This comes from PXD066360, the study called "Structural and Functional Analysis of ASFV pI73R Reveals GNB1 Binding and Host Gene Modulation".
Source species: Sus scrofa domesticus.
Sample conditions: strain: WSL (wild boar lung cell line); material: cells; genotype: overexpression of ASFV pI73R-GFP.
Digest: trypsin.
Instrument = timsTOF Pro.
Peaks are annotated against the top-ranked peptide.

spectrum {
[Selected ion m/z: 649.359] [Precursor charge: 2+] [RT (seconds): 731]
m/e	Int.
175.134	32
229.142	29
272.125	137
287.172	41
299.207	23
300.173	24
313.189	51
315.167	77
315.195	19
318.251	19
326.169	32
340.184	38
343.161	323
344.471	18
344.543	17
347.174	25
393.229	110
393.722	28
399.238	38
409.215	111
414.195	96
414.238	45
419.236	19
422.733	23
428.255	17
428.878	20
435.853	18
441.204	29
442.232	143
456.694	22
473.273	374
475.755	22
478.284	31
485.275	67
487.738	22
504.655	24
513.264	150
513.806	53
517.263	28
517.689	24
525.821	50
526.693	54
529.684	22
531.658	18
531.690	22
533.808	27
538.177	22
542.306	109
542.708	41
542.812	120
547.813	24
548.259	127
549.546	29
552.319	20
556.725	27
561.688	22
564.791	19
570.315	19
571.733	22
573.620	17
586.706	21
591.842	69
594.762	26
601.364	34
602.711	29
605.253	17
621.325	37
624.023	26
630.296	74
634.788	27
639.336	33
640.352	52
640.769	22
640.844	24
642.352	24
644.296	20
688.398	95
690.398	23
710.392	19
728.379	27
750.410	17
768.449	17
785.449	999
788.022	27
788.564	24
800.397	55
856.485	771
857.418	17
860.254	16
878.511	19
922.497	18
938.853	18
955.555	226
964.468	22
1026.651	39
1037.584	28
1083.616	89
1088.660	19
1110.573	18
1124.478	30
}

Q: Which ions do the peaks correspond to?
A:
b3: 272.13
y3-18: 287.17
internal PSK: 313.19
a4: 315.17
b4: 343.16
y8^2+: 393.23
b5: 442.23
y5: 473.27
y10^2+: 478.28
a6: 485.28
b6: 513.26
y11^2+: 513.81
y12-17^2+: 533.81
y12^2+: 542.31
y12^2+ isotope: 542.81
y13^2+: 591.84
y6: 601.36
precursor-18^2+: 640.35
precursor-17^2+: 640.84
y7: 688.40
y8: 785.45
y9: 856.49
b10: 922.50
y10: 955.56
y12: 1083.62

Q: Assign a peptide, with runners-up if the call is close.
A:
1. DVGAVAPSKPASAK [99%]

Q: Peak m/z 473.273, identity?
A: mz=473.273; ion=y5; description=the last 5 residues (PASAK), charge 1+

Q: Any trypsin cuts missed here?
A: No missed cleavages.

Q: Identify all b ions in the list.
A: b3, b4, b5, b6 and b10.